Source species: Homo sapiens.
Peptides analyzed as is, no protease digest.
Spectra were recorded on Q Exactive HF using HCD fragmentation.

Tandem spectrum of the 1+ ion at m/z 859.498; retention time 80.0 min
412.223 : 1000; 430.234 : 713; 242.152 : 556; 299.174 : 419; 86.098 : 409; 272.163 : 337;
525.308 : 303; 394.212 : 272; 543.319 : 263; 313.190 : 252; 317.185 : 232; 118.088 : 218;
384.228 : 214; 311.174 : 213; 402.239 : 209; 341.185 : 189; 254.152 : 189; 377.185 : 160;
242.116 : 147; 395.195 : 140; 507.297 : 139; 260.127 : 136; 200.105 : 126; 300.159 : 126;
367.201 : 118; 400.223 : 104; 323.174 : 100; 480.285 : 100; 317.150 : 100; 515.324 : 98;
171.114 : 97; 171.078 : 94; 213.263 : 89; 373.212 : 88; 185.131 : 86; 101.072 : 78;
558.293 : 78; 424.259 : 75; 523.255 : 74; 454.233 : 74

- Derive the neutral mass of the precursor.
  The expression (m/z − 1.00728) × 1 evaluates to 858.491 Da.

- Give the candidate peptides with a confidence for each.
  GLTSAIQAV [almost certain, 99%]

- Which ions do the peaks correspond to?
    86.098 Imm-L/I
  101.072 Imm-Q
  118.088 y1
  171.114 b2
  185.131 internal-AI
  200.105 internal-QA
  242.116 internal-TSA-18
  242.152 internal-IQ
  260.127 internal-TSA
  272.163 b3
  299.174 y3-18
  313.190 internal-AIQ
  317.185 y3
  341.185 b4-18
  373.212 internal-LTSA
  384.228 internal-AIQA
  400.223 internal-SAIQ
  402.239 a5
  412.223 b5-18
  430.234 b5
  515.324 a6
  525.308 b6-18
  543.319 b6

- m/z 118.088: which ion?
  The ion y1 accounts for m/z 118.088: the last residue (V), charge 1+.

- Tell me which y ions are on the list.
  y1 and y3.

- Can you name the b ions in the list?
  b2, b3, b5 and b6.